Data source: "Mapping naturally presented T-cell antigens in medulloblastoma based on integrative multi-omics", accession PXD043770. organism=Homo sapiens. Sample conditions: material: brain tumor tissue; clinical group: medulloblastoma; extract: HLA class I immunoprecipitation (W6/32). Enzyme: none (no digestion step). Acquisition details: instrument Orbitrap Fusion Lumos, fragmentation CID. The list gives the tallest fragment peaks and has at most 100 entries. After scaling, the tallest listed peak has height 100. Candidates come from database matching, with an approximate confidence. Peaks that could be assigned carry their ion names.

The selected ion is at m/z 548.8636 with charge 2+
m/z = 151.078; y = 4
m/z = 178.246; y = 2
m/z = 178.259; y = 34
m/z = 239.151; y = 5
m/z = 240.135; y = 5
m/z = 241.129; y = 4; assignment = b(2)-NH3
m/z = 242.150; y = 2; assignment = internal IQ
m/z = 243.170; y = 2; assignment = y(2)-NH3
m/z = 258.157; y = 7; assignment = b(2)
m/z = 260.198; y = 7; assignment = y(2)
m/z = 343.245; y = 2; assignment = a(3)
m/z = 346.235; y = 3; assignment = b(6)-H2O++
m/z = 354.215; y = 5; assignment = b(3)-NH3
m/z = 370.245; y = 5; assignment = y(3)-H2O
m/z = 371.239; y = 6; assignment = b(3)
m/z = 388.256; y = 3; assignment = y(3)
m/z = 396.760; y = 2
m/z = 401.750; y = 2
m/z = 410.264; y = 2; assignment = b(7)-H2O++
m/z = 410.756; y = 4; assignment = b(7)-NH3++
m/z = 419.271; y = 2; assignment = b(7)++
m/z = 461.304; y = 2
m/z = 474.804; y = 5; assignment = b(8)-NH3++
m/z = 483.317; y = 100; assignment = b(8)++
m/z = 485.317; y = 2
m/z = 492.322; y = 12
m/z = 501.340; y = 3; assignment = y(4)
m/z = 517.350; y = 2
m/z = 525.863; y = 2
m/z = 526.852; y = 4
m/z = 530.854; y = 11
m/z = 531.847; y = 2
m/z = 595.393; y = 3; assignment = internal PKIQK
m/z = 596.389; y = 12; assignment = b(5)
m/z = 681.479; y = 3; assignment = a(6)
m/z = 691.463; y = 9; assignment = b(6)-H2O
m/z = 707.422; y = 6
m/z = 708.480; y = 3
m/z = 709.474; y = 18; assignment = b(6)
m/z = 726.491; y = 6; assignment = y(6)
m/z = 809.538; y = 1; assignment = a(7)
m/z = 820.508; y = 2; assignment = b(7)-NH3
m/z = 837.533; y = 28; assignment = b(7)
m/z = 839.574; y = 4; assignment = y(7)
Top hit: TRIPKIQKL
Confidence: 0.99
Mods: none
Chemical formula: C50H93N15O12
Backbone bonds with an ion: 6 of 8
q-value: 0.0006
Precursor neutral mass: 1095.713 Da